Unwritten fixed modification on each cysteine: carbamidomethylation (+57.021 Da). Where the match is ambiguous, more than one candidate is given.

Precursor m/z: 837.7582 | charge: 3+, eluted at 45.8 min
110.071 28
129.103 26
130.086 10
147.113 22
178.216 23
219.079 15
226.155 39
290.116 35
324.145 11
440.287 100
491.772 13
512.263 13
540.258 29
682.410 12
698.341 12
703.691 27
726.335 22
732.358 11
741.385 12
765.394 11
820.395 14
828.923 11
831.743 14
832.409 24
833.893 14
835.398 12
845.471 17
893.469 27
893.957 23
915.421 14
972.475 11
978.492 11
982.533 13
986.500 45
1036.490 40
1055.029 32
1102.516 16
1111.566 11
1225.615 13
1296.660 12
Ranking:
* SMAIHWGTFALANEHYLEPPVK, almost certain
Mods: none
Chemical formula: C117H171N29O31S
Calculated mass: 2510.2417 Da
Precursor error: +4.4 ppm
Explained intensity: 77%
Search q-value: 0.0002
Neutral mass: 2510.253 Da
Peak identities:
110.071 28 Imm-H
129.103 26 y1-H2O
130.086 10 y1-NH3
147.113 22 y1
178.216 23 ?
219.079 15 b2
226.155 39 ?
290.116 35 b3
324.145 11 internal-HW
440.287 100 y4
491.772 13 y8^2
512.263 13 a5
540.258 29 b5
682.410 12 y6
698.341 12 a6
703.691 27 ?
726.335 22 b6
732.358 11 ?
741.385 12 y19^3
765.394 11 ?
820.395 14 ?
828.923 11 ?
831.743 14 precursor-H2O^3
832.409 24 ?
833.893 14 b15^2
835.398 12 ?
845.471 17 y7
893.469 27 y16^2
893.957 23 y16^2+i
915.421 14 b16^2
972.475 11 ?
978.492 11 ?
982.533 13 y8
986.500 45 y17^2
1036.490 40 b18^2
1055.029 32 y18^2
1102.516 16 b10
1111.566 11 y9
1225.615 13 y10
1296.660 12 y11

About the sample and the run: Experimental condition: run type: standard; material: synthetic tryptic peptide pool. Instrument and fragmentation method: Orbitrap Fusion ETD, HCD. Source: synthetic peptides.